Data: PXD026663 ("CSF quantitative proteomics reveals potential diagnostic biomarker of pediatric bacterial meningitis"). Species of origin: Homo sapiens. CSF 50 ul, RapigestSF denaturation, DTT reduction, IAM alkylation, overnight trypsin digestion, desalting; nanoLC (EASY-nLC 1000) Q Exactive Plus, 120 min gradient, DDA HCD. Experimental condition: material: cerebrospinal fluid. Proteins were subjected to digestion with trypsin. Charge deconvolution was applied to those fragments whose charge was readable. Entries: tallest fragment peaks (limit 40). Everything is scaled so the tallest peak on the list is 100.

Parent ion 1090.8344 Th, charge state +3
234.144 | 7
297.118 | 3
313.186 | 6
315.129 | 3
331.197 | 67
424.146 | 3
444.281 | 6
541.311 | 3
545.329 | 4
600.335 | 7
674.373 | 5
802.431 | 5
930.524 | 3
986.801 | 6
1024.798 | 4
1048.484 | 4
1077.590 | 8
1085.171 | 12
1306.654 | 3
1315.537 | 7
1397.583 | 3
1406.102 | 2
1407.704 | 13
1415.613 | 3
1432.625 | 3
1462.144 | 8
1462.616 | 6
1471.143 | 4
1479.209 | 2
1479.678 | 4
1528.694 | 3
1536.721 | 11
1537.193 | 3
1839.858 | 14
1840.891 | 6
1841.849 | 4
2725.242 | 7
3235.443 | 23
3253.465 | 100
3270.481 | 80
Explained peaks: y(2) +SK = 234.144 | y(3) +P = 331.197 | y(4) +L = 444.281 | y(5) +T = 545.329 | y(6) +E = 674.373 | y(7) +Q = 802.431 | y(8) +K = 930.524 | y(9) +F = 1077.590 | y(11) +ND = 1306.654 | y(12) +T = 1407.704 | y(16) = 1839.858 | b(3) +QAD = 315.129 | y(3)-18 = 313.186 | b(3)-18 = 297.118 | b(13)-17 = 1315.537 | b(27)-17^2+ = 1462.144 | prec = 3270.481
Best hit: QADSGSSEEKQNAVSSEETNDFKQETLPSK
P(correct): 90%
Modified residues: none; Molecular formula: C133H212N38O58; Theoretical neutral mass: 3269.4808 Da; Cleavages seen: 12 of 29; Stretches of unproven order: Q1-D3, S4-V14, S15-E18, N20-D21, S29-K30